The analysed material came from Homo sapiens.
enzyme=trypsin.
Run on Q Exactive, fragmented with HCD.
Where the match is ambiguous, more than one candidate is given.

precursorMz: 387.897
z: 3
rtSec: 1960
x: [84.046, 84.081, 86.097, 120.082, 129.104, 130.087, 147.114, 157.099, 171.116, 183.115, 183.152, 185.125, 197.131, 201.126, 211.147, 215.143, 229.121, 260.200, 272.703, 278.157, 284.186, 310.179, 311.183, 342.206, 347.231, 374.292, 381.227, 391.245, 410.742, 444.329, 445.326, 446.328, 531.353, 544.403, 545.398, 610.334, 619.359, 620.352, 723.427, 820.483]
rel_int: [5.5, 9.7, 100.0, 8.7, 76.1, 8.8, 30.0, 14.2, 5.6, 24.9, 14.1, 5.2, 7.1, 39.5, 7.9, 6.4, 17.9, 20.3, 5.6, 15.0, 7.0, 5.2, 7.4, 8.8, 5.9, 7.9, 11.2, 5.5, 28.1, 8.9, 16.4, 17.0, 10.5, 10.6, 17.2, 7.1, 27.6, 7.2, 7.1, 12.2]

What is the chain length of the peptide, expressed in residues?
10 residues in total.

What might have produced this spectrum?
LDIPLQTPHK [confident, 99%]

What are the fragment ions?
147.114 y1; 381.227 y3; 610.334 y5; 723.427 y6; 820.483 y7; 410.742 y7 2+; 229.121 b2; 342.206 b3; 129.104 y1-H2O; 130.087 y1-NH3; 201.126 a2; 183.152 internal IP-CO; 211.147 internal IP; 84.046 imm Q-NH3; 84.081 imm K-NH3; 86.097 imm L/I

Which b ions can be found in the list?
b2 and b3.

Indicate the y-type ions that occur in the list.
y1, y3, y5, y6 and y7.